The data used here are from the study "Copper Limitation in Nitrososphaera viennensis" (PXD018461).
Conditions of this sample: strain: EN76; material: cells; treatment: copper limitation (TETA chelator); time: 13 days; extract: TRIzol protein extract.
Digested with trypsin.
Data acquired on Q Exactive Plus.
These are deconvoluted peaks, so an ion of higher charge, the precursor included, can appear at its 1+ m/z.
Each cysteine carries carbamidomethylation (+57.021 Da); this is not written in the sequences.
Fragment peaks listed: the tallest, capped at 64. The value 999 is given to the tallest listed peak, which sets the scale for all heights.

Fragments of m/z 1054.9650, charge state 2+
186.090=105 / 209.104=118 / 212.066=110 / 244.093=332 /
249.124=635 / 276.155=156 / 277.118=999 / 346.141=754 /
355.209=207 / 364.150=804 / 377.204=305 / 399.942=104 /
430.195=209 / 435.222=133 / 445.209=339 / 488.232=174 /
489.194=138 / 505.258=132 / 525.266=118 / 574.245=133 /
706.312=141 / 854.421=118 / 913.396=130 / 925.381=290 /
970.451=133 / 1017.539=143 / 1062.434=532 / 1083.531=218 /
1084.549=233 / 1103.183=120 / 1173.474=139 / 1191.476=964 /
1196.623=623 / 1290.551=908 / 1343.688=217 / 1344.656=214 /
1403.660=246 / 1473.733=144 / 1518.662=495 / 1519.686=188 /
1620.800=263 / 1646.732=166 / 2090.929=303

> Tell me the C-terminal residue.
It is lysine (K).

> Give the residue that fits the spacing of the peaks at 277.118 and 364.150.
Gap: 87.032 | Match: serine (S) | Residue mass: 87.032

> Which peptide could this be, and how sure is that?
- FESVQDLVEHCMEQTEK: 99%

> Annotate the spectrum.
277.118 b2+; 1191.476 y9+; 1290.551 y10+; 364.150 b3+; 346.141 b3-H2O+; 249.124 a2+; 1062.434 y8+; 1518.662 y12+; 445.209 b4-H2O+; 244.093 internal QD; 377.204 y3+; 925.381 y7+; 430.195 internal SVQD; 488.232 y4-NH3+; 1646.732 y13+; 276.155 y2+; 706.312 b6+; 1173.474 y9-H2O+; 574.245 b5-NH3+; 505.258 y4+